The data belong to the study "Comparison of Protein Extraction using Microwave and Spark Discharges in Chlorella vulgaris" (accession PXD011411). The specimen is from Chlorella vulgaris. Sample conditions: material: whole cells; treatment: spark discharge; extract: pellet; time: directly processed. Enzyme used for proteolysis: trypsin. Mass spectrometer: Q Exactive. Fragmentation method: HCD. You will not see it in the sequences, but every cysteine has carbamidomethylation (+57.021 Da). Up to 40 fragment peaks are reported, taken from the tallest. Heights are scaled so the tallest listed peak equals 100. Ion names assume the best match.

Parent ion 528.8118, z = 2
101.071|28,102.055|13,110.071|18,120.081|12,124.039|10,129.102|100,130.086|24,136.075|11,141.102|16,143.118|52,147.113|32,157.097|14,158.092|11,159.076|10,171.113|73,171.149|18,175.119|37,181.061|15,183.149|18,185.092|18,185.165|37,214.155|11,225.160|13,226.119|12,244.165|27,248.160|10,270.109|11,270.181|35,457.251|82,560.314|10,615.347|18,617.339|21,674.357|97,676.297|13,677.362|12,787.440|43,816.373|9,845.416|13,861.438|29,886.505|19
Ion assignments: a2 at 143.118 | y1-NH3 at 158.092 | b2 at 171.113 | y1 at 175.119 | b3 at 270.181 | y6 at 560.314 | y7 at 617.339 | y8 at 674.357 | y9 at 787.440 | y10 at 886.505
Peptide call: AVVIGGTGAVGR - secure, 99%
Mods: none; Theoretical neutral mass: 1055.6087 Da; Precursor error: +0.3 ppm; Bond coverage: 6 of 11; Neutral mass: 1055.609 Da